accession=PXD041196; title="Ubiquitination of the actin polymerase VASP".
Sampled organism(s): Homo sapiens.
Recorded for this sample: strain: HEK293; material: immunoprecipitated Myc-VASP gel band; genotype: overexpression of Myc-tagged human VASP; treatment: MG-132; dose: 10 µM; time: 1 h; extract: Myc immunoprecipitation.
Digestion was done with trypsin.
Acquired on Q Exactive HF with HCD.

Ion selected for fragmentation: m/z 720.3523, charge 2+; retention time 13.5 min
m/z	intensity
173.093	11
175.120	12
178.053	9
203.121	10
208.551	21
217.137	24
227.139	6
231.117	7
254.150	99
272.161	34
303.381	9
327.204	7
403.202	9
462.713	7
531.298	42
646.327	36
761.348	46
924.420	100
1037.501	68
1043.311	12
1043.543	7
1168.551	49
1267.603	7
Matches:
#1 ATVMLYDDGNK[+57.0215]R - 70%
#2 something unlisted - 30%
Observed mass: 1438.690 Da
Annotated peaks:
173.093	11	b2
175.120	12	y1
178.053	9	unassigned
203.121	10	VM-CO internal
208.551	21	unassigned
217.137	24	unassigned
227.139	6	unassigned
231.117	7	VM internal
254.150	99	b3-H2O
272.161	34	b3
303.381	9	unassigned
327.204	7	unassigned
403.202	9	b4
462.713	7	y7^2
531.298	42	y4
646.327	36	y5
761.348	46	y6
924.420	100	y7
1037.501	68	y8
1043.311	12	unassigned
1043.543	7	unassigned
1168.551	49	y9
1267.603	7	y10